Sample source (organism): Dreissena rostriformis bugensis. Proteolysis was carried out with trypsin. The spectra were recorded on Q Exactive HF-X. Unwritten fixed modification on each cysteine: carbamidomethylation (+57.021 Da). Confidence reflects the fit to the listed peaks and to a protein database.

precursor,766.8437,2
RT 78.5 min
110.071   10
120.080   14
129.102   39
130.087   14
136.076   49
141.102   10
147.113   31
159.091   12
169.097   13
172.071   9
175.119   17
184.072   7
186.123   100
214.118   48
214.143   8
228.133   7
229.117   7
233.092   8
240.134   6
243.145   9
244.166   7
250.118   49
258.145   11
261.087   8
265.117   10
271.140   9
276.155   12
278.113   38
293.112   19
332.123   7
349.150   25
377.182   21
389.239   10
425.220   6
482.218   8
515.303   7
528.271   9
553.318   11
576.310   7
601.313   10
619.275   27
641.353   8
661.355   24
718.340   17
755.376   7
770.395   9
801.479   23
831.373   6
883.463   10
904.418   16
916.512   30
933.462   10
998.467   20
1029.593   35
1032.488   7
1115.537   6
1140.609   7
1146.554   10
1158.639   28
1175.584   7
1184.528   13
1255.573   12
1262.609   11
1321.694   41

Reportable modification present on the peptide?
No reportable modification.

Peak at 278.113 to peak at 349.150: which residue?
The spacing of 71.037 matches alanine (A), whose residue mass is 71.037.

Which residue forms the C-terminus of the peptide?
Lysine, symbol K.

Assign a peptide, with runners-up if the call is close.
NYAWDQSDKFMK
Chance of being right: 99%
Alternatives: nothing close

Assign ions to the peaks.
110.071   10 [n/a]
120.080   14 [imm F]
129.102   39 [y1-18]
130.087   14 [y1-17]
136.076   49 [imm Y]
141.102   10 [n/a]
147.113   31 [y1]
159.091   12 [imm W]
169.097   13 [n/a]
172.071   9 [n/a]
175.119   17 [n/a]
184.072   7 [n/a]
186.123   100 [n/a]
214.118   48 [n/a]
214.143   8 [n/a]
228.133   7 [n/a]
229.117   7 [n/a]
233.092   8 [n/a]
240.134   6 [n/a]
243.145   9 [n/a]
244.166   7 [n/a]
250.118   49 [a2]
258.145   11 [n/a]
261.087   8 [b2-17]
265.117   10 [n/a]
271.140   9 [n/a]
276.155   12 [n/a]
278.113   38 [b2]
293.112   19 [n/a]
332.123   7 [b3-17]
349.150   25 [b3]
377.182   21 [n/a]
389.239   10 [n/a]
425.220   6 [y3]
482.218   8 [n/a]
515.303   7 [n/a]
528.271   9 [n/a]
553.318   11 [y4]
576.310   7 [n/a]
601.313   10 [n/a]
619.275   27 [n/a]
641.353   8 [n/a]
661.355   24 [n/a]
718.340   17 [n/a]
755.376   7 [y6]
770.395   9 [n/a]
801.479   23 [n/a]
831.373   6 [n/a]
883.463   10 [n/a]
904.418   16 [n/a]
916.512   30 [n/a]
933.462   10 [n/a]
998.467   20 [y8]
1029.593   35 [n/a]
1032.488   7 [n/a]
1115.537   6 [n/a]
1140.609   7 [n/a]
1146.554   10 [n/a]
1158.639   28 [n/a]
1175.584   7 [n/a]
1184.528   13 [y9]
1255.573   12 [y10]
1262.609   11 [n/a]
1321.694   41 [n/a]

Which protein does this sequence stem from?
Calcyclin-binding protein (DPMN_153136, A0A9D4FML7, Dreissena polymorpha), residues 77 to 88; the same sequence is also encoded elsewhere (other genes: 1).

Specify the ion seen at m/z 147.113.
The peak at m/z 147.113 is assigned to y1, which represents the last residue (K), charge 1+.